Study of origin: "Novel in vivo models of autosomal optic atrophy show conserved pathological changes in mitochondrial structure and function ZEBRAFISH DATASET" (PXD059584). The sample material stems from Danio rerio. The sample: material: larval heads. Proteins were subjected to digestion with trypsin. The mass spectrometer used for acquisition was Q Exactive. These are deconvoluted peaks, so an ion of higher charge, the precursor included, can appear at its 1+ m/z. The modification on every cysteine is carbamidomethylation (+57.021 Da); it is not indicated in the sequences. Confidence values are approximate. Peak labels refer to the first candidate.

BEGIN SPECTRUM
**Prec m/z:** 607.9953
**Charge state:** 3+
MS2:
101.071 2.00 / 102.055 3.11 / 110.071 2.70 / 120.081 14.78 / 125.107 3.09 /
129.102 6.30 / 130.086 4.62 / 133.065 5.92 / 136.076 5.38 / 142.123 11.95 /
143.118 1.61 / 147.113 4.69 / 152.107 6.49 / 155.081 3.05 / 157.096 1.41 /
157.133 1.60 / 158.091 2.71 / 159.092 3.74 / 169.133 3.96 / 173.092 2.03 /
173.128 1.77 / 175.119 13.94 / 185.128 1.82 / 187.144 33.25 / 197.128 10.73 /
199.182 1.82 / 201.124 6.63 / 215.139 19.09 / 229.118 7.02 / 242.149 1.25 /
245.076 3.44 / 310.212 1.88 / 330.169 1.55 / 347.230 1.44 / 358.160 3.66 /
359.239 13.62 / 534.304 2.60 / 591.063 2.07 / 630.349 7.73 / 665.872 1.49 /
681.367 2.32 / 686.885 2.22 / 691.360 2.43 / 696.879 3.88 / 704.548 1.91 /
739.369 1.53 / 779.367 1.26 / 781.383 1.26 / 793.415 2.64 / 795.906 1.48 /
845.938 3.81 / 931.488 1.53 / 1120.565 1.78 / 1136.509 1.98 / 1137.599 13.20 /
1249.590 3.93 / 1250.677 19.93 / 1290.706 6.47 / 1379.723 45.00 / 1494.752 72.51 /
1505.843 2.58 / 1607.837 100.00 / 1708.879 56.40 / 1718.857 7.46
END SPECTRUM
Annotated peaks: 175.119 [y(1) +R] | 359.239 [y(3) +LA] | 793.415 [y(7)] | 1137.599 [y(10) +STR] | 1250.677 [y(11) +L] | 1379.723 [y(12) +E] | 1494.752 [y(13) +D] | 1607.837 [y(14) +L] | 1708.879 [y(15) +T] | 215.139 [b(2) +LT] | 158.091 [y(1)-NH3] | 1120.565 [y(10)-NH3] | 681.367 [y(12)-H2O 2+] | 739.369 [y(13)-NH3 2+] | 795.906 [y(14)-NH3 2+] | 845.938 [y(15)-H2O 2+] | 197.128 [b(2)-H2O] | 310.212 [b(3)-H2O] | 187.144 [a(2)] | 129.102 [internal GV-CO] | 157.096 [internal GV] | 157.133 [internal LA-CO] | 173.128 [internal LS-CO] | 185.128 [internal LA] | 201.124 [internal LS] | 229.118 [internal LD] | 245.076 [internal DE] | 358.160 [internal LDE] | 102.055 [imm. E] | 136.076 [imm. Y]
Assignment: LTLDELSTRYGVDLAR
Confidence: 99%
Elemental formula: C79H132N22O27
Precursor error: +0.5 ppm
Backbone bonds with an ion: 9 of 15
Organism: Danio rerio
Stretches of unproven order: S7-R9, Y10-D13, L14-A15